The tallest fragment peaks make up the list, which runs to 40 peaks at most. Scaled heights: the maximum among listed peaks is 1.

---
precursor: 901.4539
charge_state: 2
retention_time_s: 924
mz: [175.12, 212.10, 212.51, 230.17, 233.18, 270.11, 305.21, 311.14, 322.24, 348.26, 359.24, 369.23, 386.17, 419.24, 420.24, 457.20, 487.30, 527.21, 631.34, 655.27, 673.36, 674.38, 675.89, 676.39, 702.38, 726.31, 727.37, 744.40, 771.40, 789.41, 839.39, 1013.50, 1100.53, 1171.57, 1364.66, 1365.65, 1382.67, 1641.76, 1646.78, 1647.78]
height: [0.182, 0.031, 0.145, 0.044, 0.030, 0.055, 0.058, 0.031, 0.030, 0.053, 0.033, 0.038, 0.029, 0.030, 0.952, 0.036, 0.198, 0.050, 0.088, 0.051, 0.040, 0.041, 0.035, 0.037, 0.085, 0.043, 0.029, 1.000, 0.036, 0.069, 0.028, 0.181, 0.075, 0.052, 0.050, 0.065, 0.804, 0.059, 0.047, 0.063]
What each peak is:
y1 +R 175.12
y3 +AI 359.24
y4 +Q 487.30
y6 +GE 673.36
y7 +A 744.40
y10 +PGD 1013.50
y11 +S 1100.53
y12 +A 1171.57
y14 +PN 1382.67
b1 +(+304.21)-D 420.24
b3 +PN 631.34
b4 +A 702.38
b5 +S 789.41
y7-NH3 727.37
y14-H2O 1364.66
y14-NH3 1365.65
b5-H2O 771.40
a4 674.38
int. PN 212.10
int. PGD 270.11
int. AGEQ 386.17
int. PGDAGE 527.21
intact tag 305.21
First choice: (+304.21)-DPNASPGDAGEQAIR (99%)
Modifications: a TMTpro tag on the N-terminus
Molecular formula: C68[13C]7H121N21[15N]2O28
Error: +0.3 ppm
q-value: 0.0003
Protein: Vinculin (Vcl, P85972)
Position in protein: 286-300
Measured neutral mass: 1800.893 Da
Order not shown by the fragments: P2-N3, P6-D8, G10-E11, A13-I14

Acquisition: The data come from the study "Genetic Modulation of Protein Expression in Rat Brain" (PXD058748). organism=Rattus norvegicus. The sample: material: whole brain. Enzymatic digestion was performed using trypsin. Peptides were fragmented with HCD and the spectra were recorded on Orbitrap Fusion.